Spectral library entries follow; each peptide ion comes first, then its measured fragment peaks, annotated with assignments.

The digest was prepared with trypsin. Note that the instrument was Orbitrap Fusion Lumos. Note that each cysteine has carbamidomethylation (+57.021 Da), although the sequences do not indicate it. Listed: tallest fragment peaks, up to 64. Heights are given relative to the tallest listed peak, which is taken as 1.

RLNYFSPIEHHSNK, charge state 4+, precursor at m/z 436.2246
[143.118,0.422]
[147.113,0.156] (y1)
[157.098,0.116]
[165.103,0.146]
[171.113,0.462]
[178.285,0.057]
[183.150,0.272]
[185.092,0.086]
[211.145,0.078]
[225.099,0.047]
[225.160,0.053]
[251.643,0.055]
[259.108,0.056]
[261.156,0.068] (y2)
[266.162,0.087]
[267.109,0.051]
[270.182,0.056]
[270.193,0.096] (b2)
[275.126,0.071]
[276.135,0.106]
[282.118,0.064]
[284.172,0.206]
[321.167,0.083] (y8^3)
[340.187,0.053] (PIE internal)
[347.230,0.059]
[348.189,0.138] (y3)
[351.712,0.080]
[356.241,0.095] (a3)
[367.210,0.056] (b3-NH3)
[384.236,0.694] (b3)
[404.720,0.065]
[416.194,0.065]
[418.238,0.050]
[432.721,0.092] (y7^2)
[461.273,0.077]
[467.237,0.063] (y4-H2O)
[468.294,0.110]
[472.242,0.071] (y8-H2O^2)
[480.236,0.047]
[481.247,0.422] (y8^2)
[485.248,0.194] (y4)
[502.278,0.049]
[515.757,0.105] (y9-H2O^2)
[519.305,0.824] (a4)
[524.763,0.238] (y9^2)
[530.269,0.061] (b4-NH3)
[532.310,0.307]
[539.273,0.054]
[547.300,0.947] (b4)
[579.326,0.075]
[597.337,0.198]
[603.347,0.883]
[614.306,0.053] (PIEHH internal)
[622.307,0.177] (y5)
[666.373,0.147] (a5)
[668.376,0.063]
[694.368,0.175] (b5)
[702.416,1.000]
[725.395,0.214]
[733.339,0.094] (y6-H2O)
[751.349,0.261] (y6)
[773.453,0.511]
[864.433,0.141] (y7)
[961.485,0.048] (y8)
Match confidence: very strong

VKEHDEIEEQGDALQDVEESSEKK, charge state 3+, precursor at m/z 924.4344
[178.279,0.341]
[178.284,1.000]
[228.171,0.114] (b2)
[242.150,0.063] (LQ internal)
[275.208,0.154] (y2)
[301.115,0.067] (QGD internal)
[357.178,0.060] (LQD internal)
[357.214,0.096] (b3)
[491.283,0.133] (y4)
[494.274,0.089] (b4)
[555.261,0.109] (b9^2)
[563.773,0.088]
[578.316,0.256] (y5)
[580.776,0.083] (y10-H2O^2)
[581.269,0.081] (y10-NH3^2)
[589.782,0.123] (y10^2)
[609.301,0.103] (b5)
[619.290,0.226] (b10^2)
[646.324,0.190] (y11^2)
[681.841,0.122] (y12^2)
[696.311,0.072] (b12-H2O^2)
[705.314,0.494] (b12^2)
[707.358,0.206] (y6)
[718.322,0.061]
[731.827,0.153] (b13-H2O^2)
[738.344,0.068] (b6)
[740.833,0.691] (b13^2)
[767.865,0.122] (y14^2)
[797.375,0.230] (b14^2)
[806.390,0.061]
[836.401,0.433] (y7)
[851.427,0.200] (b7)
[852.896,0.069] (b15-NH3^2)
[861.404,0.132] (b15^2)
[861.905,0.169] (b15^2 13C)
[891.413,0.071] (y23^3)
[910.411,0.082] (b16-NH3^2)
[918.430,0.132] (p-H2O^3)
[918.764,0.387] (p-NH3^3)
[918.917,0.178] (b16^2)
[935.470,0.305] (y8)
[960.938,0.072] (y17^2)
[961.440,0.128] (y17^2 13C)
[980.470,0.218] (b8)
[1017.480,0.108] (y18^2)
[1032.487,0.067] (y9-H2O)
[1050.497,0.942] (y9)
[1109.513,0.219] (b9)
[1139.516,0.097] (y20^2)
[1160.545,0.108] (y10-H2O)
[1161.533,0.360] (y10-NH3)
[1178.555,0.685] (y10)
[1208.546,0.100]
[1237.573,0.173] (b10)
[1249.549,0.072]
[1272.568,0.106] (y22^2)
[1291.640,0.385] (y11)
[1294.597,0.065] (b11)
[1362.674,0.182] (y12)
[1409.621,0.167] (b12)
[1478.705,0.105]
[1480.659,0.208] (b13)
[1534.724,0.204] (y14)
[1593.740,0.225] (b14)
Match confidence: very strong

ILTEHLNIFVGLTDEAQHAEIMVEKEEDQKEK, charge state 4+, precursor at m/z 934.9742
[178.287,0.275]
[199.181,0.329] (a2)
[219.150,0.200]
[227.176,0.155] (b2)
[228.135,0.209] (LN internal)
[240.135,0.248]
[258.146,0.212] (y2-H2O)
[276.156,0.148] (y2)
[325.189,0.216]
[349.188,0.139]
[368.157,0.214] (TEH internal)
[515.284,0.237] (y4-NH3)
[532.310,0.464] (y4)
[566.333,0.244] (a5)
[594.326,0.324] (b5)
[595.284,0.129]
[647.337,0.147] (y5)
[679.416,0.130] (a6)
[707.411,0.388] (b6)
[708.369,0.197]
[776.381,0.306] (y6)
[793.462,0.208] (a7)
[796.376,0.135] (y20^3)
[804.416,0.159]
[821.454,1.000] (b7)
[834.070,0.167] (y21^3)
[853.418,0.354] (y14^2)
[855.432,0.132]
[887.415,0.132] (y7-H2O)
[905.424,0.533] (y7)
[921.952,0.419] (y15^2)
[931.224,0.171]
[968.522,0.137]
[977.468,0.205] (y16-NH3^2)
[995.448,0.155]
[1021.499,0.221] (y17^2)
[1033.520,0.432] (y8)
[1052.473,0.134]
[1081.607,0.756] (b9)
[1086.018,0.286] (y18^2)
[1116.569,0.159] (b20^2)
[1143.536,0.285] (y19^2)
[1159.615,0.179]
[1162.561,0.288] (y9)
[1172.566,0.177]
[1173.107,0.195] (b21^2)
[1180.674,0.429] (b10)
[1185.549,0.138] (y20-NH3^2)
[1194.057,0.533] (y20^2)
[1237.697,0.553] (b11)
[1242.096,0.145] (y21-NH3^2)
[1250.601,0.204] (y21^2)
[1261.627,0.226] (y10)
[1270.609,0.143] (y22-NH3^2)
[1279.111,0.634] (y22^2)
[1328.648,0.167] (y23^2)
[1329.146,0.301] (y23^2 13C)
[1392.674,0.333] (y11)
[1402.671,0.131]
[1505.755,0.183] (y12)
[1634.803,0.190] (y13)
[1705.839,0.205] (y14)
[1842.894,0.132] (y15)
[1843.893,0.178] (y15 13C)
Match confidence: very strong

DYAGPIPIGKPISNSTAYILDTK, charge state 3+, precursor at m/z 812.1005
[175.119,0.143]
[178.287,0.445]
[183.150,0.753]
[186.124,0.295]
[211.145,0.321]
[226.119,0.158] (AGP internal)
[245.129,0.237]
[248.161,0.219] (y2)
[251.103,1.000] (a2)
[259.075,0.141]
[268.166,0.189] (GPI internal)
[278.154,0.451]
[279.098,0.533] (b2)
[311.208,0.154]
[326.192,0.146]
[342.131,0.186]
[344.197,0.220]
[348.124,0.127]
[350.136,0.118] (b3)
[354.179,0.121]
[363.188,0.128] (y3)
[375.207,0.127]
[377.223,0.209]
[396.262,0.479] (PIGK internal)
[413.205,0.225]
[441.199,0.159]
[472.293,0.185]
[476.273,0.192] (y4)
[486.240,0.208]
[487.244,0.247]
[586.215,0.123]
[606.399,0.141] (PIPIGK internal)
[614.209,0.326]
[621.345,0.936]
[673.863,0.213]
[674.362,0.249]
[711.332,0.134]
[726.376,0.173]
[727.293,0.150]
[749.439,0.250]
[752.423,0.159] (y6)
[761.892,0.215]
[770.403,0.151]
[770.899,0.215]
[779.410,0.221]
[779.909,0.399]
[793.890,0.309]
[794.385,0.421]
[802.896,0.615]
[804.438,0.187] (y15^2)
[823.457,0.207] (y7)
[874.364,0.225]
[909.508,0.611] (y17^2)
[910.008,0.798] (y17^2 13C)
[920.452,0.256]
[924.506,0.158] (y8)
[938.463,0.127]
[966.437,0.123]
[984.447,0.225]
[1002.462,0.260]
[1041.556,0.121]
[1043.085,0.187] (y20^2)
[1212.619,0.204] (y11)
[1422.751,0.826] (y13)
Match confidence: very strong